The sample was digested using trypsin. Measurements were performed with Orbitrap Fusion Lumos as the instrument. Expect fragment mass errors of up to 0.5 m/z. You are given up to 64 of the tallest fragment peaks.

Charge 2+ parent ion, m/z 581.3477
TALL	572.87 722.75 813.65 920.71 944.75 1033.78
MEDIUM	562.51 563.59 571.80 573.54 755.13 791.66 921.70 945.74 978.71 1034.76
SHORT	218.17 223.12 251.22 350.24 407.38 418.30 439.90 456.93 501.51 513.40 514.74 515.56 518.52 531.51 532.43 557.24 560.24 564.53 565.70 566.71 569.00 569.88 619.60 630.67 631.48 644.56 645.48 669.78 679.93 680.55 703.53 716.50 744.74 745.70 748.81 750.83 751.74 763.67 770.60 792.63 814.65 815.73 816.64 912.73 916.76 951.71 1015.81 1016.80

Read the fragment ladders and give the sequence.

With a charge of 2+, the precursor at m/z 581.3477 amounts to 1160.681 Da as a neutral molecule.

y series, read from the C-terminus, starting from water plus a proton (19.018):
y? 418.30: +399.28 = an unassigned stretch
y? 531.51: +113.21 = L/I
y? 644.56: +113.05 = L/I
y? 791.66: +147.10 = F
y? 920.71: +129.05 = E
y? 1033.78: +113.07 = L/I
Subtract the last y ion from the whole peptide (MH+): 127.91 = K/Q

The b ladder begins at 1.007 (a proton) and is read from the N-terminus:
b? 518.52: +517.51 = an unassigned stretch
b? 744.74: +226.22 = a gap that fits E + P, or L/I + L/I (order open)
b? 815.73: +70.99 = A
b? 944.75: +129.02 = E
b? 1015.81: +71.06 = A
Gap from the last b ion to MH+ - H2O: 127.87 = K/Q

Peptide: KLEFLLAEAK | calculated mass: 1160.681 Da. Caveat: nothing in these steps tells L from I or K from Q.

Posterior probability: 99%
Interpreted peaks:
m/z 1033.78: y9
m/z 920.71: y8
m/z 944.75: b8
m/z 921.70: y8 isotope
m/z 1034.76: y9 isotope
m/z 791.66: y7
m/z 945.74: b8 isotope
m/z 1015.81: b9
m/z 531.51: y5
m/z 744.74: b6
m/z 644.56: y6
m/z 916.76: a8
m/z 792.63: y7 isotope
m/z 815.73: b7
m/z 513.40: y5-H2O
m/z 418.30: y4
m/z 518.52: b4
m/z 745.70: b6 isotope
m/z 645.48: y6 isotope
m/z 501.51: b4-NH3